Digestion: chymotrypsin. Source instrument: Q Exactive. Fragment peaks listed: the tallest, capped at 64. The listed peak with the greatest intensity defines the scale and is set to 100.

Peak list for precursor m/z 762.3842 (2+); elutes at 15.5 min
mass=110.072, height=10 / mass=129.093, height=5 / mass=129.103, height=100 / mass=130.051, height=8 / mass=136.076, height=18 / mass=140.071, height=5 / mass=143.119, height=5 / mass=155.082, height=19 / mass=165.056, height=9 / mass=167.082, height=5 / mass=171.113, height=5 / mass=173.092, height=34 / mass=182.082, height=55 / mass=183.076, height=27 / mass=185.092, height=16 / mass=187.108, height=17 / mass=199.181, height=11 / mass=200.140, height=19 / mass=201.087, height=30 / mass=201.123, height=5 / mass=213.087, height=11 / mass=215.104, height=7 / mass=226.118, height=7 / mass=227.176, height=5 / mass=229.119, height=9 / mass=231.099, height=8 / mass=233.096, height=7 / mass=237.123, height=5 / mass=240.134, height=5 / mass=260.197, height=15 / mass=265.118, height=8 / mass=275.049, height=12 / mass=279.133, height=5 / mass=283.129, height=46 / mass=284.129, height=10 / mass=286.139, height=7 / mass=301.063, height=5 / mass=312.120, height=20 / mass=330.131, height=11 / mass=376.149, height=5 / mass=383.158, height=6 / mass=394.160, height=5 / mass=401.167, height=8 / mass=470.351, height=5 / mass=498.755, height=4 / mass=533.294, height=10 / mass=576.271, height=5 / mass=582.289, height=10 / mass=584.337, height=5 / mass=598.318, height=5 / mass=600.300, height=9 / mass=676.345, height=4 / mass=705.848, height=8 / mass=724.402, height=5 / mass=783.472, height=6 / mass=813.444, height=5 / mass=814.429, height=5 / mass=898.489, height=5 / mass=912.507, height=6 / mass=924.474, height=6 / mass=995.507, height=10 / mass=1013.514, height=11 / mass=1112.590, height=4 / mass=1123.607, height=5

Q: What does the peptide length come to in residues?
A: Residues: 14.

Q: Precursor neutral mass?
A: Computed: 1522.754 Da. Method: (m/z − 1.00728) × 2.

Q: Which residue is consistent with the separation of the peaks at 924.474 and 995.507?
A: The gap is 71.033, which matches alanine (A), residue mass 71.037.

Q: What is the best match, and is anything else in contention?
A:
* EAEAKAKGLDVETY [secure]

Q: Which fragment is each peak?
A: 182.082 y1; 283.129 y2; 924.474 y8; 995.507 y9; 1123.607 y10; 201.087 b2; 330.131 b3; 401.167 b4; 600.300 b6; 1112.590 b11; 265.118 y2-H2O; 394.160 y3-H2O; 183.076 b2-H2O; 312.120 b3-H2O; 383.158 b4-H2O; 582.289 b6-H2O; 498.755 b10-NH3 2+; 173.092 a2; 143.119 GL-CO internal; 171.113 GL internal; 187.108 DV-CO internal; 200.140 AK internal; 201.123 LD-CO internal; 213.087 ET-H2O internal; 215.104 DV internal; 229.119 LD internal; 231.099 ET internal; 286.139 GLD internal; 136.076 immonium Y

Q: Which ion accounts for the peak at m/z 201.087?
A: m/z 201.087 represents b2, namely the first 2 residues (EA), charge 1+.

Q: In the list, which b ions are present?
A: b2, b3, b4, b6 and b11.

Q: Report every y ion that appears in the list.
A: y1, y2, y8, y9 and y10.

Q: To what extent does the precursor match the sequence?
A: Compared with the calculated m/z (762.3830), the error amounts to +1.5 ppm.